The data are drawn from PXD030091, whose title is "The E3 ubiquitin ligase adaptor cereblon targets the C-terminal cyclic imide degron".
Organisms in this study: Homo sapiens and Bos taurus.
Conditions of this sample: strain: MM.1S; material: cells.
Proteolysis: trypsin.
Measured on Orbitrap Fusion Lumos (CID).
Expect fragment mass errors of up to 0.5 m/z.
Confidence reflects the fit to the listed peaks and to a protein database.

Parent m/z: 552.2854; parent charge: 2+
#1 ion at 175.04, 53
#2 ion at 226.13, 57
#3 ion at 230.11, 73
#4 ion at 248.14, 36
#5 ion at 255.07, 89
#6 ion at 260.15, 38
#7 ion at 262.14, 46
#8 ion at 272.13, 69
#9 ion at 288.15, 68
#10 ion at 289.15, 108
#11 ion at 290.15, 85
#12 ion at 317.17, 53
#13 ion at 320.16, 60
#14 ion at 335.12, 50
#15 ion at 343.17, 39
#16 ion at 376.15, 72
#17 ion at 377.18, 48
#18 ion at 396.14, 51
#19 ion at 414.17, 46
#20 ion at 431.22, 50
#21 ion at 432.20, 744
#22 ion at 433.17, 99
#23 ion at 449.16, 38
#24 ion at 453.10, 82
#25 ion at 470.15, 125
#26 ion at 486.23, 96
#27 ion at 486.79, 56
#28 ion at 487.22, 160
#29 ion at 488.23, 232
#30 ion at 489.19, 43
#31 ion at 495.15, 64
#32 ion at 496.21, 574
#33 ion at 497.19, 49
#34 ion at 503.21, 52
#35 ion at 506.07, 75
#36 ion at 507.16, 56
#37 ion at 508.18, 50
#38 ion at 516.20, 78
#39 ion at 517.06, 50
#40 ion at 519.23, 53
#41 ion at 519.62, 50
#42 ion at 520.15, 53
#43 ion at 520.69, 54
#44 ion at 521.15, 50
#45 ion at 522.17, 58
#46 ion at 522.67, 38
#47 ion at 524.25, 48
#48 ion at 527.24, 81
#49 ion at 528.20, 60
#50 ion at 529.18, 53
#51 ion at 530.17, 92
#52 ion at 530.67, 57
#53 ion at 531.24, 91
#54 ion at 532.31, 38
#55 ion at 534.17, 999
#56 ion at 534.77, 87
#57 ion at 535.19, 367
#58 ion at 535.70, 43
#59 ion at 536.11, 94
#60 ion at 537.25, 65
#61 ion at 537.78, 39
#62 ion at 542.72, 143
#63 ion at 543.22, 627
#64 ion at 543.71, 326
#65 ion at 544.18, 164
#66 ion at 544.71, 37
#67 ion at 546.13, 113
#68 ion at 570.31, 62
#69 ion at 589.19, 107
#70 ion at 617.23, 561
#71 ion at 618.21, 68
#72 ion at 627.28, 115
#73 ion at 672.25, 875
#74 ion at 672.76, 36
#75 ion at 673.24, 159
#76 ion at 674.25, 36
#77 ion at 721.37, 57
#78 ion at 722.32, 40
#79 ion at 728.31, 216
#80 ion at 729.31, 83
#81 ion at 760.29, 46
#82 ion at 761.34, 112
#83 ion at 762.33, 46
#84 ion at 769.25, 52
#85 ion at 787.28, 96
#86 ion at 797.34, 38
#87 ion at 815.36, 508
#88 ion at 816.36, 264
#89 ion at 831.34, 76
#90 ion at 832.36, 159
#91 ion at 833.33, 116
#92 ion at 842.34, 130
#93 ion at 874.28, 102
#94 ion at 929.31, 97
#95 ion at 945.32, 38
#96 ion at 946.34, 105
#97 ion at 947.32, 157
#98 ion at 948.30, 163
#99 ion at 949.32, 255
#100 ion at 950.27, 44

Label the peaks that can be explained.
y1 at 175.04, y2 at 262.14, a1 at 289.15, b1 at 317.17, b2-H2O at 414.17, b2 at 432.20, b2 isotope at 433.17, y4-NH3 at 470.15, y4 at 487.22, b3 at 489.19, precursor-H2O++ at 543.22, b4 at 546.13, b5 at 617.23, b5 isotope at 618.21, y7 at 672.25, y8-H2O at 769.25, y8 at 787.28, b7 at 842.34, b8 at 929.31

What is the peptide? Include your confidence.
- [TMT6plex]-SDGGAPQSR, probability 98%